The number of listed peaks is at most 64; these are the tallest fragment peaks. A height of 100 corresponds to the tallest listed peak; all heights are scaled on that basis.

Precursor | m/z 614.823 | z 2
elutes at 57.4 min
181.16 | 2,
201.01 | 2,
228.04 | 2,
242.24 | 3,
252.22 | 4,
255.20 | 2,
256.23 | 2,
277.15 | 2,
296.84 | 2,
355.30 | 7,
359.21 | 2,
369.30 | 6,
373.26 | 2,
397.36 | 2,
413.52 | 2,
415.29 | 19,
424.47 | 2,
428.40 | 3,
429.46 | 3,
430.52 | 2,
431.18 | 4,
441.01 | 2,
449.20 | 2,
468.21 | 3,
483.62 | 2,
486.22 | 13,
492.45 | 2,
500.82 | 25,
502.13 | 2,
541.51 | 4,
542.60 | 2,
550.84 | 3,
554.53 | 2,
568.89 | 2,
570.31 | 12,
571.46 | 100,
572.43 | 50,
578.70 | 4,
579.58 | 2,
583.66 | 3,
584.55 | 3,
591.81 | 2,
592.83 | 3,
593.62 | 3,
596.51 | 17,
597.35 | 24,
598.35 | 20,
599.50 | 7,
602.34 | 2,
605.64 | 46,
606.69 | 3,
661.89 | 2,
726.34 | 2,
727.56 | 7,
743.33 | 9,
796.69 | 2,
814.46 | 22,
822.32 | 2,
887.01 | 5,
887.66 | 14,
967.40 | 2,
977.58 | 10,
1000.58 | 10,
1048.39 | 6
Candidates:
- DIIC(cam)QIAYAR(+6) (secure)
PTMs: carbamidomethylation on C4 and a heavy SILAC label on R10
Explained intensity: 36%
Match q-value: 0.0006
Organism: Mus musculus
Precursor neutral mass: 1227.631 Da
Order not shown by the fragments: D1-I2, Q5-I6
Marked peaks:
- y(1), 181.16
- y(2), 252.22
- y(3), 415.29
- y(4)-H2O, 468.21
- y(4), 486.22
- y(8)^2+, 500.82
- a(5), 602.34
- prec-H2O^2+, 605.64
- y(6), 727.56
- b(6), 743.33
- b(7), 814.46
- y(7), 887.66
- b(8), 977.58
- y(8), 1000.58
- b(9), 1048.39

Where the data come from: Derived from Mus musculus. The sample: strain: TtT/GF; material: cultured cells; silac mix: vehicle (light) and TGFβ (heavy); fraction: fraction 11. Proteins were proteolysed with trypsin. The instrument in this experiment was LTQ Orbitrap. Fragment tolerance: 0.5 m/z.